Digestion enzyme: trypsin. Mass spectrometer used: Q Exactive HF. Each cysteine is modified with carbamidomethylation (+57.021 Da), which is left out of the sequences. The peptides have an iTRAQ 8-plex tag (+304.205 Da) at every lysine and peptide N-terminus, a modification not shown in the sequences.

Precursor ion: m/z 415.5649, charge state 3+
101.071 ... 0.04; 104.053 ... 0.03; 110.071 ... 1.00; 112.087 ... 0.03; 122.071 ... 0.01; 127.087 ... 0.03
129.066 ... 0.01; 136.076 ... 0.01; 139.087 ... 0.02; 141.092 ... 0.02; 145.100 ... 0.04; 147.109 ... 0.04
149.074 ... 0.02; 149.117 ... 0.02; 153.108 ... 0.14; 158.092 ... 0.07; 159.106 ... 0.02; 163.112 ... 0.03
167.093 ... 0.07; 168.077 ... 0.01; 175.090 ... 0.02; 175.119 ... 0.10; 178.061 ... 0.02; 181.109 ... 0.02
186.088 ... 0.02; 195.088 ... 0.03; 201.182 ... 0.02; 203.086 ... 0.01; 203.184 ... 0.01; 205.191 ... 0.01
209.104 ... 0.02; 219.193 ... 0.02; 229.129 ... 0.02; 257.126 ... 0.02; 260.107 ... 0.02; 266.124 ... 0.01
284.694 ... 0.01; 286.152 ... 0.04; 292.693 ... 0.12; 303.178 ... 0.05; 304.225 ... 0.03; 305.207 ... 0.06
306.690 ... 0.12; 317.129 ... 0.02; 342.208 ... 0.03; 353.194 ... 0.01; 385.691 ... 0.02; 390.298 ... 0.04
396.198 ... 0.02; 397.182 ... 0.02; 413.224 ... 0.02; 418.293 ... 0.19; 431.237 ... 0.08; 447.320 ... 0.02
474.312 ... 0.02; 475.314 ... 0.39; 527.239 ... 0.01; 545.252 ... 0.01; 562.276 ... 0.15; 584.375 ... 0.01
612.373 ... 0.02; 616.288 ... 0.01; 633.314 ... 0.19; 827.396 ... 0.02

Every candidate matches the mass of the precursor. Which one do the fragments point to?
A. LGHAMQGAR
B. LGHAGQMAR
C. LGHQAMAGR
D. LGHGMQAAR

Answer: A

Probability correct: 99%
Peak annotations:
101.071	imm(Q)
104.053	imm(M)
110.071	imm(H)
112.087	imm(R-NH3)
129.066	internal GA
158.092	y1-NH3
167.093	internal GH-CO
175.090	internal AM-CO
175.119	y1
181.109	internal HA-CO
186.088	internal QG
195.088	internal GH
203.086	internal AM
209.104	internal HA
229.129	y2-NH3
257.126	internal QGA
260.107	internal MQ
266.124	internal GHA
286.152	y3-NH3
303.178	y3
306.690	b3 2+
317.129	internal MQG
342.208	b4 2+
385.691	y7 2+
390.298	a1
413.224	y4-H2O
418.293	b1
431.237	y4
447.320	a2
475.314	b2
545.252	y5-NH3
562.276	y5
584.375	a3
612.373	b3
616.288	y6-NH3
633.314	y6
827.396	y8